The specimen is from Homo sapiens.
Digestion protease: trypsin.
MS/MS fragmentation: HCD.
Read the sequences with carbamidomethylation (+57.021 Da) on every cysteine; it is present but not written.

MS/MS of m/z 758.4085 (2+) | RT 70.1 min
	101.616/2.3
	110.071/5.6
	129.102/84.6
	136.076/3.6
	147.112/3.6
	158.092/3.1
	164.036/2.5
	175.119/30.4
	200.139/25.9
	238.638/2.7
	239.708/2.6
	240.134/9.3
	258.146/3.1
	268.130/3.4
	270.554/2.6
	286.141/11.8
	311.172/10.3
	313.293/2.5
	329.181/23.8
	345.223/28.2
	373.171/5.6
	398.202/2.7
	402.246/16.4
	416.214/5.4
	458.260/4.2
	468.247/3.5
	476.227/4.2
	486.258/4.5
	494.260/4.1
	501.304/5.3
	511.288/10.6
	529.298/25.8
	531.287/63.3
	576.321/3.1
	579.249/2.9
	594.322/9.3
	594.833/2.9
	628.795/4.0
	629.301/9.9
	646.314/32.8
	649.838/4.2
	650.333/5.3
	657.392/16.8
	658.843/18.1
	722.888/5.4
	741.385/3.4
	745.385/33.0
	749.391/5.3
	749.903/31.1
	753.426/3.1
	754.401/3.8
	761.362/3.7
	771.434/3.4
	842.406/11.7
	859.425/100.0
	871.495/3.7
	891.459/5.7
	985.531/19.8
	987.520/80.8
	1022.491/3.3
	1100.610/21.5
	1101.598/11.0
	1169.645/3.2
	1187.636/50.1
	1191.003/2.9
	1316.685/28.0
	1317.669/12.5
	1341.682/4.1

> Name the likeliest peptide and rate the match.
AKESLKNVDENIR 99%

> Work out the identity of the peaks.
y1-NH3 = 158.092, y1 = 175.119, b2 = 200.139, KE-H2O internal = 240.134, KE internal = 258.146, b3-H2O = 311.172, b3 = 329.181, b4-H2O = 398.202, y3 = 402.246, b4 = 416.214, KESL internal = 458.260, y8^2+ = 494.260, a5 = 501.304, b5-H2O = 511.288, b5 = 529.298, y4 = 531.287, y10^2+ = 594.322, y5 = 646.314, y11-H2O^2+ = 649.838, y11-NH3^2+ = 650.333, b6 = 657.392, y11^2+ = 658.843, y12^2+ = 722.888, y6 = 745.385, prec-NH3^2+ = 749.903, b7-H2O = 753.426, b7 = 771.434, y7-NH3 = 842.406, y7 = 859.425, b9 = 985.531, y8 = 987.520, y9 = 1100.610, y10 = 1187.636, y11 = 1316.685

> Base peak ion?
That peak, m/z 859.425, is y7: the last 7 residues (NVDENIR), charge 1+.

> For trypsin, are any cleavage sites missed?
2 found, after K2 and K6.

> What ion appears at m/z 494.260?
m/z 494.260 is due to y8^2+, that is, the last 8 residues (KNVDENIR), charge 2+.

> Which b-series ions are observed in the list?
b2, b3, b4, b5, b6, b7 and b9.